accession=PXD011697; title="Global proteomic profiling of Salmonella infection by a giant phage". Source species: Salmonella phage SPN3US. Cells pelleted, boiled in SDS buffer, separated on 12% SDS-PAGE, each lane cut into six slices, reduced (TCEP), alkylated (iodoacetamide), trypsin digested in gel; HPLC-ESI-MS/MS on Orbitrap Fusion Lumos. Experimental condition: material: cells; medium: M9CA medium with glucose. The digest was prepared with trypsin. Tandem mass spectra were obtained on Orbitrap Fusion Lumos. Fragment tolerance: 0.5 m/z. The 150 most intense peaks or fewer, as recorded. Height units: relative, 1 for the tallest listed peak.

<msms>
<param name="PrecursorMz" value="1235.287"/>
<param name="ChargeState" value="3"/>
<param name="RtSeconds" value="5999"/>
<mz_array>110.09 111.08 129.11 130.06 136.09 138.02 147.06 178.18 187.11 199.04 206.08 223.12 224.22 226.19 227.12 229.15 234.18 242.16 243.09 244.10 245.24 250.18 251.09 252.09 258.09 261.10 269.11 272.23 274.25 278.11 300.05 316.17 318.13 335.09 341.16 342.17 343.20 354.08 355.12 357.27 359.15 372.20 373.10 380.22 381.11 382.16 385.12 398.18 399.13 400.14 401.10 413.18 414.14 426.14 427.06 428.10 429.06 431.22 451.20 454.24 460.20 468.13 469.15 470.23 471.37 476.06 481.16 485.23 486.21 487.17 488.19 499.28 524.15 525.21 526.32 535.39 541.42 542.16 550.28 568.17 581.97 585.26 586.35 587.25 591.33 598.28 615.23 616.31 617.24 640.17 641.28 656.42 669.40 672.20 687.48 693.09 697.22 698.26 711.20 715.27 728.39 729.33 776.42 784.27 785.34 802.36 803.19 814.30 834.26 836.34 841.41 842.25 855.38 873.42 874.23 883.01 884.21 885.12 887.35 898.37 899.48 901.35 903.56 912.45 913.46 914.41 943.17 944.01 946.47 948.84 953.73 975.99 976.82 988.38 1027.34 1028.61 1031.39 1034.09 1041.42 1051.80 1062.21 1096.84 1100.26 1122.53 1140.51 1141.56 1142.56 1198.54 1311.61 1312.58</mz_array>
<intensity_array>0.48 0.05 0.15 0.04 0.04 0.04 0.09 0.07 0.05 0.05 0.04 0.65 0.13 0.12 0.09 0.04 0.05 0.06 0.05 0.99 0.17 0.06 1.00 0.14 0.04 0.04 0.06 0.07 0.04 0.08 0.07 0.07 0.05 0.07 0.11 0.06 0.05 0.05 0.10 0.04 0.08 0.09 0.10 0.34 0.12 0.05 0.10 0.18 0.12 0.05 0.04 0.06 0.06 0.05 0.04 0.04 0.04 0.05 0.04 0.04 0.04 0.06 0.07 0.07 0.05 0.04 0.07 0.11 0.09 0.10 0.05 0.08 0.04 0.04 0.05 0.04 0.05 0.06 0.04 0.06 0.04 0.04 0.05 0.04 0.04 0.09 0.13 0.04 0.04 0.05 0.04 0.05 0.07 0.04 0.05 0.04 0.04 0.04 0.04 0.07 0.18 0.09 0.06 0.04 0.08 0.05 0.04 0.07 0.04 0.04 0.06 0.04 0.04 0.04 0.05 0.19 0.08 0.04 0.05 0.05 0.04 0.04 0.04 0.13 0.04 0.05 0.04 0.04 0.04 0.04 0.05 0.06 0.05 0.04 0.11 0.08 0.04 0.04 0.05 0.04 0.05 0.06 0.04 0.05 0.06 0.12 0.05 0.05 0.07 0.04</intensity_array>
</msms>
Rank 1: HLFTSESVSEGHPDKIADQISDAVLDAILQQDPK 0.99
Molecular formula: C161H255N43O57
Cleavages seen: 17 of 33
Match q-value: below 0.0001
Ions assigned:
ion	m/z
Imm-H	110.09
y1-H2O	129.11
y1	147.06
a2	223.12
y2-H2O	226.19
y2	244.10
b2	251.09
y3-H2O	341.16
y3	359.15
b3-H2O	380.22
b3-H2O M+1	381.11
b3	398.18
y4-H2O	469.15
b4-H2O	481.16
y4	487.17
b4	499.28
y5-NH3	598.28
y5	615.23
y5 M+1	616.31
b6	715.27
y6	728.39
y6 M+1	729.33
b7-H2O	784.27
b7	802.36
y7	841.41
b16++	883.01
b8	901.35
y8	912.45
y8 M+1	913.46
b9	988.38
y9 or y19++	1027.34
y10-H2O	1122.53
b12	1311.61
b12 M+1	1312.58